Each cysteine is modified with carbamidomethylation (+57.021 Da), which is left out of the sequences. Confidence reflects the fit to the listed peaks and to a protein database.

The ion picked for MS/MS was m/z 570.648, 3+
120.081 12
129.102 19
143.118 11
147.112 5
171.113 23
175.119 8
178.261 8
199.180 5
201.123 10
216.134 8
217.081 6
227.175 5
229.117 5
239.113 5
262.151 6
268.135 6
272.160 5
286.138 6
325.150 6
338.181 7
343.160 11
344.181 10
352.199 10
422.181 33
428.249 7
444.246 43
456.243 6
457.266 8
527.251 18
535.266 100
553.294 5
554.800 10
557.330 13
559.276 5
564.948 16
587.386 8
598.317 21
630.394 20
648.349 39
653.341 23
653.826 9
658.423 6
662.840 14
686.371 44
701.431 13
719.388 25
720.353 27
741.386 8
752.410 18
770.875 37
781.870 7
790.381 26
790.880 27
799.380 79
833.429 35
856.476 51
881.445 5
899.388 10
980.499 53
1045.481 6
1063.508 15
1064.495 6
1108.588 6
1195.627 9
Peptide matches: {"THLPGFVEQAGALK[+43.0058]AK": 0.40}
Neutral mass: 1708.922 Da
Peaks accounted for: 147.112 y1, 630.394 y6, 701.431 y7, 239.113 b2, 352.199 b3, 653.341 b6, 752.410 b7, 881.445 b8, 129.102 y1-H2O, 201.123 y2-NH3, 120.081 immonium F

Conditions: Organism of origin: Mus musculus. Digest: trypsin. The peptide ions were fragmented by HCD; the mass spectrometer was Orbitrap Fusion Lumos.